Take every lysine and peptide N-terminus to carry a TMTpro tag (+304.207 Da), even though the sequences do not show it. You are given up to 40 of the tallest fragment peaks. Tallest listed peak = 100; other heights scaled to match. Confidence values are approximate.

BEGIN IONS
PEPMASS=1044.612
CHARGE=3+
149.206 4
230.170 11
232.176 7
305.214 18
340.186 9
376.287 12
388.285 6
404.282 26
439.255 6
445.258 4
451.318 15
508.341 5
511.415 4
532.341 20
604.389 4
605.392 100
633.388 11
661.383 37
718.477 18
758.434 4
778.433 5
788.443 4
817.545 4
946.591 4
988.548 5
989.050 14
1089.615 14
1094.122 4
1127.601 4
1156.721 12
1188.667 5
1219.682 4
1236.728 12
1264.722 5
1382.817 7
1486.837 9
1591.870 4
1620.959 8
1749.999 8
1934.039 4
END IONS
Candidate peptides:
  VQEPPSFVKEPEPLEVLPGK [very high]
Molecular formula: C127[13C]21H238N26[15N]6O40 | Calculated monoisotopic mass: 3130.8100 Da | Backbone bonds with an ion: 13 of 19 | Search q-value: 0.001 | Neutral mass: 3130.814 Da | Specificity: one end was not made by the enzyme | Order taken from the database: P5-K9, P11-E12, P13-L14
Assignments:
305.214	cleaved tag
340.186	int EPL
376.287	a1
404.282	b1
439.255	int PLEV
451.318	y1
508.341	y2
532.341	b2
605.392	y3
633.388	a3
661.383	b3
718.477	y4
758.434	b4
788.443	int KEPE
817.545	y5
946.591	y6
988.548	b12 2+
1156.721	y8
1382.817	y10
1620.959	b9
1749.999	b10

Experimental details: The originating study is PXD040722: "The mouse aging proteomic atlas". Origin (species): Mus musculus. Sample details: strain: C57BL/6J; genotype: wild type; mixed in run: ages 6, 15, 24 and 30 months. Proteins were cut into peptides with trypsin. Spectrometer: Orbitrap Fusion Lumos.